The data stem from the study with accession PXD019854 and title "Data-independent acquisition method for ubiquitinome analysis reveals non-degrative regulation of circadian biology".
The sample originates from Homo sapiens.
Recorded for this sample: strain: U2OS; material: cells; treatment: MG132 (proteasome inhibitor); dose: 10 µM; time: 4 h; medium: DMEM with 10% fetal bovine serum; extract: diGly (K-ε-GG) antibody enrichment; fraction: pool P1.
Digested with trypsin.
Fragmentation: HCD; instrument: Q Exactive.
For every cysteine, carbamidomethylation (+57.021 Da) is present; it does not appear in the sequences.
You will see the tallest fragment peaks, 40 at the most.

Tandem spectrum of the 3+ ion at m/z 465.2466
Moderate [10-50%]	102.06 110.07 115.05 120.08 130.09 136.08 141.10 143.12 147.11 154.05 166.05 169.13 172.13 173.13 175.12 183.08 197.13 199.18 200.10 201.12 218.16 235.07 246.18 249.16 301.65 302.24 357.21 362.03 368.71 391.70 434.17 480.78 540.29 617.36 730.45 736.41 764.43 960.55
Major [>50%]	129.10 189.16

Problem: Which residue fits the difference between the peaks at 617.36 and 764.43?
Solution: They sit 147.07 apart, and that matches phenylalanine (F) (residue mass 147.07).

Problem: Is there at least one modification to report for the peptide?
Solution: Yes - oxidation on M4 and a diglycine remnant of ubiquitin on K8.

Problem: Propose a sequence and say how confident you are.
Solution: AQSM[Oxidation]PVFK[GG]EVK 0.90

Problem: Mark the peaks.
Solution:
  102.06 E immonium
  120.08 F immonium
  129.10 y1-H2O
  130.09 y1-NH3
  147.11 y1
  183.08 b2-NH3
  200.10 b2
  246.18 y2
  357.21 y3-H2O
  434.17 b4
  480.78 y7++
  617.36 y4
  764.43 y5
  960.55 y7

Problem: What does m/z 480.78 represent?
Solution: Peak at m/z 480.78, assigned y7++: the last 7 residues (PVFKEVK), charge 2+.

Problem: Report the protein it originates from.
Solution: Protein TALPID3 (KIAA0586, Q9BVV6), residues 123 to 133.

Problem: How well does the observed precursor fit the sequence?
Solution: The calculated value is m/z 465.2430, and the resulting error is +7.8 ppm.

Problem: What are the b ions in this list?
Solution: b2 and b4.